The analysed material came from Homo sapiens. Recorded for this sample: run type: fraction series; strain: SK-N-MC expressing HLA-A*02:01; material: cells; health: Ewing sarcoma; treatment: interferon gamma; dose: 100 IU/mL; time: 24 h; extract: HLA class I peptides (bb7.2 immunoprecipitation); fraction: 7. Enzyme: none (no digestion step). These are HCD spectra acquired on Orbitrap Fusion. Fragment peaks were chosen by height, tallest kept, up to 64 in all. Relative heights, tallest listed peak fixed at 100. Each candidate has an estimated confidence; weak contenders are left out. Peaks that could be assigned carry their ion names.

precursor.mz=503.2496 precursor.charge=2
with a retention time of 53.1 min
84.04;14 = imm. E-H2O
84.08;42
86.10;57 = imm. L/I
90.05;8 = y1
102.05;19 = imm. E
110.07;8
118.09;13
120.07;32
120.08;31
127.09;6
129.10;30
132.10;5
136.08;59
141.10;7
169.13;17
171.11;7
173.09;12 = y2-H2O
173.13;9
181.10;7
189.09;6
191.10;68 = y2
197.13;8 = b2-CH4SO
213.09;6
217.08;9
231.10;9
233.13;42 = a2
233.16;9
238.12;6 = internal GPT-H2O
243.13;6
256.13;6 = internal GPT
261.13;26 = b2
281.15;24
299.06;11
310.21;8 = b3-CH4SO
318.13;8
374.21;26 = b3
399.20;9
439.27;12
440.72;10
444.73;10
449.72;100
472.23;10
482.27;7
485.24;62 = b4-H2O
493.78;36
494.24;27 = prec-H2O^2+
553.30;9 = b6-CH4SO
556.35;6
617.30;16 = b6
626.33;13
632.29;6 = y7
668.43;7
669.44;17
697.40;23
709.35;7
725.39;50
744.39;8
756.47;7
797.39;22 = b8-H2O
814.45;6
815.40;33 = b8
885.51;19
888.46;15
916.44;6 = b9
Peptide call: M[Oxidation]LLEGGPTTA, probability 0.98
Elemental formula: C42H72N10O16S
Calculated monoisotopic mass: 1004.4848 Da
Explained intensity: 40%
Cleavages seen: 5 of 9
From protein: E3 ubiquitin-protein ligase TRIM37 (TRIM37, O94972)
Species: Homo sapiens